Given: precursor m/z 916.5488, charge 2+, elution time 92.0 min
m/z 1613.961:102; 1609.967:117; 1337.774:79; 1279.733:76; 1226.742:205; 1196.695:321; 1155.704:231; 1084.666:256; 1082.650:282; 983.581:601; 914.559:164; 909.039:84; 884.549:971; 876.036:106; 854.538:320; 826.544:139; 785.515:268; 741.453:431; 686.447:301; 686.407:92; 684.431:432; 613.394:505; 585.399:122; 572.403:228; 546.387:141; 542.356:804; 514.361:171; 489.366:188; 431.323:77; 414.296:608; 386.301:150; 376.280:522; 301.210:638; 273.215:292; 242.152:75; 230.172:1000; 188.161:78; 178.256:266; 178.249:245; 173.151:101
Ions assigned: intact tag = 230.172, prec-CH4SO++ = 884.549, b3+ = 542.356, b1+ = 301.210, b2+ = 414.296, b8+ = 983.581, y1+ = 376.280, b4+ = 613.394, b5+ = 684.431, b6+ = 741.453, b10+ = 1196.695, b7+ = 854.538, y4-CH4SO+ = 686.447, a1+ = 273.215, b9+ = 1082.650, y5-CH4SO+ = 785.515, y8-CH4SO+ = 1084.666, y9-CH4SO+ = 1155.704, y3-CH4SO+ = 572.403, y10-CH4SO+ = 1226.742, y2+ = 489.366, a3+ = 514.361, y6-CH4SO+ = 914.559, a2+ = 386.301, a7+ = 826.544, a4+ = 585.399, b11-CH4SO+ = 1279.733, internal LQ = 242.152
Top candidate: (tmt)-ALQAAGLEVNM(ox)IK(tmt) (99%)
Chemical formula: C75[13C]8H144N18[15N]2O23S | Precursor error: +10.2 ppm | Intensity explained: 87% | Precursor neutral mass: 1831.083 Da | Order not fixed by the main ion series: none

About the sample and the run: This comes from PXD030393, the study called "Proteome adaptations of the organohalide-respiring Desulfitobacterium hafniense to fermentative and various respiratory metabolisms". Taxonomy: Desulfitobacterium hafniense DCB-2. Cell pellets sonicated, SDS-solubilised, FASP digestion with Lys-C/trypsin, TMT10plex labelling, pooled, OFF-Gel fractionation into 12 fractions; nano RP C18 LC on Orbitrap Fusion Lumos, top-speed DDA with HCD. Experimental condition: strain: DCB-2; material: cells; extract: OFF-Gel peptide fraction; fraction: 05. Peptides were produced with trypsin as the protease. Spectra from Orbitrap Fusion Lumos, fragmentation method HCD.